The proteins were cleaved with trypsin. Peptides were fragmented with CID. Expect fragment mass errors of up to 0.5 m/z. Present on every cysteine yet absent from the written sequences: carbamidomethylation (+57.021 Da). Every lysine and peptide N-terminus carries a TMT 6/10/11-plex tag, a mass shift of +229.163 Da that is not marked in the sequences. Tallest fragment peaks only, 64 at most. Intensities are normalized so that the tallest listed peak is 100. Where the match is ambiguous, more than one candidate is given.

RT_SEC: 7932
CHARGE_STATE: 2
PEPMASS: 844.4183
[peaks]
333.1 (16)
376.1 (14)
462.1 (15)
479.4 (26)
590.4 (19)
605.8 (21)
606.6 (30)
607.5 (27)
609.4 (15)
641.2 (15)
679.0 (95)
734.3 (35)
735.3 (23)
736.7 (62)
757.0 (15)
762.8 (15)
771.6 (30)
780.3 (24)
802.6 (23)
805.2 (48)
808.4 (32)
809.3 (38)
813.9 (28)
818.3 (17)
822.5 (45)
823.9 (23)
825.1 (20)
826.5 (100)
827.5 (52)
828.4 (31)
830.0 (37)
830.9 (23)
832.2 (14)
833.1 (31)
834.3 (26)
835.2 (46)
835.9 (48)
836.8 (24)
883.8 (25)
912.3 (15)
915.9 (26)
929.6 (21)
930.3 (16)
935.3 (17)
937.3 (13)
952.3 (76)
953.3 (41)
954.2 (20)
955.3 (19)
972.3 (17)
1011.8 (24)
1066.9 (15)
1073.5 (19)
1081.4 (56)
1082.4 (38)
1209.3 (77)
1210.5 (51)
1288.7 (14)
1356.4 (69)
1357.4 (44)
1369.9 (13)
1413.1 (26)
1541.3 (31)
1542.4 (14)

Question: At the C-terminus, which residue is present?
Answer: Q = glutamine.

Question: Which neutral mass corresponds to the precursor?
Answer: 1686.822 Da, where the mass equals 2 times (m/z − 1.00728).

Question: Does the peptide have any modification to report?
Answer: No modifications to list.

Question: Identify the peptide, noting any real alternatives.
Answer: AGTFQAFEQFGQQ
Match confidence: 0.99

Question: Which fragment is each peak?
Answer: [(1209.3, "b(9)"), (952.3, "b(7)"), (1356.4, "b(10)"), (1081.4, "b(8)"), (805.2, "b(6)"), (835.2, "parent-18(2+)"), (1357.4, "b(10) 13C"), (953.3, "b(7) 13C"), (734.3, "b(5)"), (935.3, "b(7)-17"), (462.1, "y(4)-17"), (937.3, "y(8)-17")]

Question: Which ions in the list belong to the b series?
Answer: b5, b6, b7, b8, b9 and b10.